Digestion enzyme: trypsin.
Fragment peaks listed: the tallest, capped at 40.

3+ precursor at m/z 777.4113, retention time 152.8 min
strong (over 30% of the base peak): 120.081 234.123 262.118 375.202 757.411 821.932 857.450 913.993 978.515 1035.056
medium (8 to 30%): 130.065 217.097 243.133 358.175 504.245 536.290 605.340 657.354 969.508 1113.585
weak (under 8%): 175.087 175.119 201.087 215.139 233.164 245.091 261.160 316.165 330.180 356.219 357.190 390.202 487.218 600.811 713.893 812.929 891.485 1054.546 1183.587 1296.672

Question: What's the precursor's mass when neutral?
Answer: (m/z − 1.00728) × 3 = 2329.212 Da.

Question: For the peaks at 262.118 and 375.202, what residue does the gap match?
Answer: Gap 113.084: leucine or isoleucine (L/I), residue mass 113.084.

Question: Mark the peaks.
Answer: [(175.119, "y1"), (605.340, "y5"), (536.290, "y8++"), (600.811, "y9++"), (657.354, "y10++"), (713.893, "y11++"), (757.411, "y12++"), (821.932, "y13++"), (857.450, "y14++"), (913.993, "y15++"), (978.515, "y16++"), (1035.056, "y17++"), (262.118, "b2"), (375.202, "b3"), (504.245, "b4"), (891.485, "y7-NH3"), (1054.546, "y8-NH3"), (1183.587, "y9-NH3"), (1296.672, "y10-NH3"), (812.929, "y13-H2O++"), (969.508, "y16-H2O++"), (245.091, "b2-NH3"), (357.190, "b3-H2O"), (358.175, "b3-NH3"), (487.218, "b4-NH3"), (1113.585, "b10-NH3"), (234.123, "a2"), (201.087, "int(AE)"), (215.139, "int(LE-CO)"), (233.164, "int(FL-CO)"), (243.133, "int(LE)"), (261.160, "int(FL)"), (356.219, "int(LEL)"), (390.202, "int(FLE)"), (120.081, "imm. F")]

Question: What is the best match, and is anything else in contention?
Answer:
- NFLELAESILEYFRPYLGR (prob. 99%)

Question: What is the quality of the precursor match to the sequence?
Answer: The theoretical value, m/z 777.4108, yields a relative error of +0.6 ppm.